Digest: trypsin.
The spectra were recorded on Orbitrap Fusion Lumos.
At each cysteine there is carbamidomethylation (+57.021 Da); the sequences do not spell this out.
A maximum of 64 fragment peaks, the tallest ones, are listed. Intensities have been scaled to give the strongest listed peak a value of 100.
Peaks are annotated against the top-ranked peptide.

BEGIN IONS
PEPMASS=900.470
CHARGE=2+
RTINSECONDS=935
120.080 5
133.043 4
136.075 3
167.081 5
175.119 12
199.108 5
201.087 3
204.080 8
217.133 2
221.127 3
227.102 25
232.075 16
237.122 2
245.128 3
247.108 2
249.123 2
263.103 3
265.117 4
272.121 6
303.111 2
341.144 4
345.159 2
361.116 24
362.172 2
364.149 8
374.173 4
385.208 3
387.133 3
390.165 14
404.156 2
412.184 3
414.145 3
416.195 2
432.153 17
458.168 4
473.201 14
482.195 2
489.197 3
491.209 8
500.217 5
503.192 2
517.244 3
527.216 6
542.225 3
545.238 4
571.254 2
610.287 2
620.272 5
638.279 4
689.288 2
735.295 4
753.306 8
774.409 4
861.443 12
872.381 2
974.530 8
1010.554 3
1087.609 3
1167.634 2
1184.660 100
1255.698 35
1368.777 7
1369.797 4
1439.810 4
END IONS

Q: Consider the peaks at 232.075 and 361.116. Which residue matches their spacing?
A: A difference of 129.041 is observed; it matches glutamate (E), residue mass 129.043.

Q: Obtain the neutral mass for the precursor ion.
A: Subtract 1.00728 from the m/z and multiply the result by 2: 1798.925 Da.

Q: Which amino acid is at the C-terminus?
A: That is arginine (R).

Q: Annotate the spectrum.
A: y11 (1184.660); y12 (1255.698); b3 (361.116); b4 (432.153); b2 (232.075); y1 (175.119); y8 (861.443); a2 (204.080); y9 (974.530); y13 (1368.777); int(AEA) (272.121); a1 (133.043); y14 (1439.810); b5 (545.238); y7 (774.409); b4-H2O (414.145); a5 (517.244); int(AEAL) (385.208); int(AE) (201.087); y10 (1087.609); a4 (404.156); y11-NH3 (1167.634)

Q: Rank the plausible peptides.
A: CAEALAPLLSSLNVADR, 0.99

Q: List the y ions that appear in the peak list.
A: y1, y7, y8, y9, y10, y11, y12, y13 and y14.

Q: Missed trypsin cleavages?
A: No missed sites.